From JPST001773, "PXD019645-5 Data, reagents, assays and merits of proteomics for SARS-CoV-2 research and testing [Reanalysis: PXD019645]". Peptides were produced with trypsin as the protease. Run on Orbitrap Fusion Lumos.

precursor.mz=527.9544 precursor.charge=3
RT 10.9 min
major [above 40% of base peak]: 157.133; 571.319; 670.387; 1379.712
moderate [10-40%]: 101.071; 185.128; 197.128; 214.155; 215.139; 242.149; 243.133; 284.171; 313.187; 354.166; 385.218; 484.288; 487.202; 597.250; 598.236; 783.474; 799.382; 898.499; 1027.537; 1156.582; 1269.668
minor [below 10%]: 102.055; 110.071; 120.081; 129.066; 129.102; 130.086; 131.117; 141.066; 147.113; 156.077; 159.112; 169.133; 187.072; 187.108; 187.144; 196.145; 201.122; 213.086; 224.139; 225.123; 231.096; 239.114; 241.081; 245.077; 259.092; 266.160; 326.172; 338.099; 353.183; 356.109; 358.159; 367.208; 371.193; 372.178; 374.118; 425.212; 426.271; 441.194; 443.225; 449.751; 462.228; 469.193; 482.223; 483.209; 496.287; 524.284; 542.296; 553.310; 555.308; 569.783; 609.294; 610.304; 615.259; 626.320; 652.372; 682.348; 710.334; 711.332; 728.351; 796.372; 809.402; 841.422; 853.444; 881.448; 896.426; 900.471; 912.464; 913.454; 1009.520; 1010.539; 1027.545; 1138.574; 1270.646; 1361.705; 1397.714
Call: ALQLEEDIVSVTHK (near certain)
Formula: C69H116N18O24
Precursor mass error: +0.2 ppm
Share of listed intensity explained: 78%
Bonds covered: 12 of 13
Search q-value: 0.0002
Neutral mass: 1580.841 Da
Fragment matches: 101.071 -> Q immonium | 102.055 -> E immonium | 110.071 -> H immonium | 129.102 -> y1-H2O | 130.086 -> y1-NH3 | 147.113 -> y1 | 157.133 -> a2 | 159.112 -> internal-VS-CO | 185.128 -> b2 | 187.108 -> internal-VS | 201.122 -> internal-VT | 214.155 -> internal-LQ-CO | 215.139 -> internal-LE-CO | 225.123 -> internal-LE-H2O | 231.096 -> internal-EE-CO | 239.114 -> internal-TH | 241.081 -> internal-EE-H2O | 242.149 -> internal-LQ | 243.133 -> internal-LE | 245.077 -> internal-ED | 259.092 -> internal-EE | 266.160 -> y2-H2O | 284.171 -> y2 | 313.187 -> b3 | 353.183 -> internal-QLE-H2O | 354.166 -> internal-LEE-H2O | 356.109 -> internal-EED-H2O | 358.159 -> internal-EDI | 367.208 -> y3-H2O | 371.193 -> internal-QLE | 372.178 -> internal-LEE | 374.118 -> internal-EED | 385.218 -> y3 | 425.212 -> internal-SVTH | 426.271 -> b4 | 449.751 -> y8^2 | 484.288 -> y4 | 487.202 -> internal-LEED | 553.310 -> y5-H2O | 555.308 -> b5 | 571.319 -> y5 | 652.372 -> y6-H2O | 670.387 -> y6 | 783.474 -> y7 | 799.382 -> b7 | 898.499 -> y8 | 912.464 -> b8 | 1009.520 -> y9-H2O | 1027.545 -> y9 | 1138.574 -> y10-H2O | 1156.582 -> y10 | 1269.668 -> y11 | 1379.712 -> y12-H2O | 1397.714 -> y12